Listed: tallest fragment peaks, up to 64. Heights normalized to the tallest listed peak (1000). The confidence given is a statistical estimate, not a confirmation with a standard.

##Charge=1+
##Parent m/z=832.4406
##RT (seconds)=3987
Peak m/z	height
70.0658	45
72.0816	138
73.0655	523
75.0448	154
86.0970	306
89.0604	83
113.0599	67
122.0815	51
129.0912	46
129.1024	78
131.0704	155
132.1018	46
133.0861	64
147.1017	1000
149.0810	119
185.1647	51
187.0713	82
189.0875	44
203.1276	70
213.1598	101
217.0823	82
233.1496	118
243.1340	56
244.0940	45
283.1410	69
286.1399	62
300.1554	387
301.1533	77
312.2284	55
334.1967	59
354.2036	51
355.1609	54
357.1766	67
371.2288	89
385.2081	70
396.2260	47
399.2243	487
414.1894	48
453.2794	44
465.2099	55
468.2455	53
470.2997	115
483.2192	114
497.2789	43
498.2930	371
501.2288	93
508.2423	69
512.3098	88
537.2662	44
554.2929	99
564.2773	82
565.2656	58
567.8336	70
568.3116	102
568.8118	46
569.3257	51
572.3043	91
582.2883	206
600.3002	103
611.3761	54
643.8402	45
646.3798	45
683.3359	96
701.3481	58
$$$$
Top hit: GELGGSVTI 95%
Modifications: none
Chemical formula: C35H61N9O14
Calculated monoisotopic mass: 831.4338 Da
Mass error: -0.6 ppm
Explained intensity: 27%
Bond coverage: 6 of 8
Protein: Immunoglobulin mu Fc receptor (FCMR, O60667)
Taxon: Homo sapiens
Observed mass: 831.433 Da
Order not shown by the fragments: G1-E2, G5-S6
Peak assignments:
V immonium	72.08
L/I immonium	86.10
y1	132.10
b2	187.07
y2	233.15
b3	300.16
internal GGSV	301.15
b4	357.18
b6-H2O	483.22
b6	501.23
a7	572.30
b7-H2O	582.29
b7	600.30
y7	646.38
b8-H2O	683.34
b8	701.35

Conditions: Biological source: Homo sapiens. Sample details: strain: HMy2.C1R transfected with HLA-B*40:02; material: B lymphoblastoid cells; extract: HLA class I-bound peptides (W6/32 immunoaffinity, acid elution). Keep in mind that nobody digested this sample with a protease before measuring it. Acquired on Q Exactive with HCD.